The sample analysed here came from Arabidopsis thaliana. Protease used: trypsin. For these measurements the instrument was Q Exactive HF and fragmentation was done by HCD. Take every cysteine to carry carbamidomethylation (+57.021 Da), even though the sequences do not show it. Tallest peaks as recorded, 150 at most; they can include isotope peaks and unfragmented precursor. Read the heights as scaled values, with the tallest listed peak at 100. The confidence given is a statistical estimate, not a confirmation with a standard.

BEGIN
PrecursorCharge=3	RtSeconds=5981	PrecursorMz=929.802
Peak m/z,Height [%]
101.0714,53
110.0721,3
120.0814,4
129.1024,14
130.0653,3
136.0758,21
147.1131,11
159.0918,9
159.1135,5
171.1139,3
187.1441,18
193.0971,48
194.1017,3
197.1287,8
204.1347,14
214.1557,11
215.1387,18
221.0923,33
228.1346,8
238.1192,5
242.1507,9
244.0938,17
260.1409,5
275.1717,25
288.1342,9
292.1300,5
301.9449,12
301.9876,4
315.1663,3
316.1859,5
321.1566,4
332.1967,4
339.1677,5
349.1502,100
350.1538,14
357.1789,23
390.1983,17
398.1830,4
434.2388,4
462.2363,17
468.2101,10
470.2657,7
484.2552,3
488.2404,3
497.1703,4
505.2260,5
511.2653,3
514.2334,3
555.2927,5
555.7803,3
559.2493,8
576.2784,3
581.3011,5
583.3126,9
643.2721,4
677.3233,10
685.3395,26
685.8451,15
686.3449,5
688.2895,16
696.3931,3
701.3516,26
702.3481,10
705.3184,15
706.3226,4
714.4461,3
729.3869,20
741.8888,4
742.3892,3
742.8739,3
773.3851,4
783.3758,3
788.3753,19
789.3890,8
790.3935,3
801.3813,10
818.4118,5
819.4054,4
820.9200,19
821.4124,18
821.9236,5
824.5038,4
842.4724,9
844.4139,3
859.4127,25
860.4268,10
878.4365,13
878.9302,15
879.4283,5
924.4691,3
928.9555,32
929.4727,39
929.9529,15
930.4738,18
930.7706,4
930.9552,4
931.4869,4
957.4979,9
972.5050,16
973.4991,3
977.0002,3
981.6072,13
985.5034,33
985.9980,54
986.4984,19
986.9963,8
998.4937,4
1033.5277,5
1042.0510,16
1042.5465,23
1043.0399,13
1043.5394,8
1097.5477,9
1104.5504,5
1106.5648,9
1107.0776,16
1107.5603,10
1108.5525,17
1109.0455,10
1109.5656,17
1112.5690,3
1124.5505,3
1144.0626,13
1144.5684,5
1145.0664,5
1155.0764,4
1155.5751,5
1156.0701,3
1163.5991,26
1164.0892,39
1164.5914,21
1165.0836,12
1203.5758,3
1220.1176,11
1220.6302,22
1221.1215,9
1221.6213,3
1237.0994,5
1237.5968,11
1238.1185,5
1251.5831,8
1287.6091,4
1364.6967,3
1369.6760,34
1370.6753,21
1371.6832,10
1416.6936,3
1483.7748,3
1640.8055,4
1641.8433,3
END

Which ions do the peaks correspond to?
101.0714 Q immonium
110.0721 H immonium
129.1024 y1-H2O+
136.0758 Y immonium
147.1131 y1+
187.1441 int(LT-CO)
193.0971 a2+
194.1017 a2+ M+1
197.1287 int(PV)
204.1347 y2+
214.1557 int(QI-CO)
215.1387 int(LT)
221.0923 b2+
228.1346 int(IN)
242.1507 int(QI)
244.0938 int(NE)
275.1717 y3+
292.1300 int(YQ)
321.1566 a3+
339.1677 int(INE-H2O)
349.1502 b3+
350.1538 b3+ M+1
357.1789 int(INE)
390.1983 y4+
398.1830 int(PYH)
434.2388 a4+
462.2363 b4+
470.2657 int(INEI)
505.2260 y5+
511.2653 int(LPYH)
555.2927 y11++
559.2493 b5-NH3+
576.2784 b5+
677.3233 a6+
685.3395 y13++
685.8451 y13++ M+1
686.3449 y13++ M+2
688.2895 b6-NH3+
701.3516 y7+
705.3184 b6+
706.3226 b6+ M+1
741.8888 y14++
742.3892 y14++ M+1
788.3753 y8+
801.3813 b7-NH3+
818.4118 b7+
820.9200 y16++
859.4127 y9+
878.4365 y17++
878.9302 y17++ M+1
879.4283 y17++ M+2
972.5050 y10+
977.0002 y19-NH3++
985.5034 y19++
985.9980 y19++ M+1
986.4984 y19++ M+2
986.9963 y19++ M+3
1033.5277 y20-NH3++
1042.0510 y20++
1042.5465 y20++ M+1
1043.0399 y20++ M+2
1043.5394 y20++ M+3
1097.5477 y21-H2O++
1106.5648 y21++
1109.5656 y11+
1155.0764 y22-NH3++
1155.5751 y22-NH3++ M+1
1156.0701 y22-NH3++ M+2
1163.5991 y22++
1220.1176 y23++
1287.6091 b12-H2O+
1369.6760 y13+
1370.6753 y13+ M+1
1371.6832 y13+ M+2
1640.8055 y16+

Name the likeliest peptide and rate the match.
GYQINEILTN[+0.9840]GTLPYHIASPVDDAGK
P(correct): 98%

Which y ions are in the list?
y1, y2, y3, y4, y5, y7, y8, y9, y10, y11, y13, y14, y16, y17, y19, y20, y21, y22 and y23.

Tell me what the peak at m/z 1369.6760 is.
m/z 1369.6760 represents y13+, namely the last 13 residues (PYHIASPVDDAGK), charge 1+.